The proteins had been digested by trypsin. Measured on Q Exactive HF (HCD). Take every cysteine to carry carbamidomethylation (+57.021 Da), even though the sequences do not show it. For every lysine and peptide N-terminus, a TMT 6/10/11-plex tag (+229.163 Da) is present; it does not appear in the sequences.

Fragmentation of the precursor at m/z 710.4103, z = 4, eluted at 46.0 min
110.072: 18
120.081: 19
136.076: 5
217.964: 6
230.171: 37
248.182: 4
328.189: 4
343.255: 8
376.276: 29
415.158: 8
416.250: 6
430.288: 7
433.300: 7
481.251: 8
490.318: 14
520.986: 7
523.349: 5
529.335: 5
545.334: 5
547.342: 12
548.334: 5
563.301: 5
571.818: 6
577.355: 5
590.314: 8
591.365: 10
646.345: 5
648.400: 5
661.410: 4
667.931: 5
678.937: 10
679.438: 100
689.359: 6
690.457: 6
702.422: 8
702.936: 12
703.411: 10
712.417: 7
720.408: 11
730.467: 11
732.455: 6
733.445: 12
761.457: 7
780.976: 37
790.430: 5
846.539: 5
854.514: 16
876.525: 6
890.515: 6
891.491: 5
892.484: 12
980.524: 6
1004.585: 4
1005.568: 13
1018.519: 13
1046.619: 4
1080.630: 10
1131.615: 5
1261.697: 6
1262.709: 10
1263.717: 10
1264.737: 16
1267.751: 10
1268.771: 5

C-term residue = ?
Lysine (K).

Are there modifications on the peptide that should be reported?
Modifications to report: none.

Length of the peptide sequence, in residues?
It contains 21 residues.

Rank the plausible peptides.
#1 SLCLSNGGIFPETHRPLLLQK - 99%

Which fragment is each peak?
110.072 [H immonium]; 120.081 [F immonium]; 230.171 [cleaved tag]; 376.276 [y1+]; 430.288 [b2+]; 520.986 [y11+++]; 590.314 [b3+]; 667.931 [y9++]; 703.411 [b4+]; 732.455 [y10++]; 780.976 [y11++]; 790.430 [b5+]; 854.514 [y12++]; 1018.519 [b8+]; 1131.615 [b9+]; 1261.697 [y20++]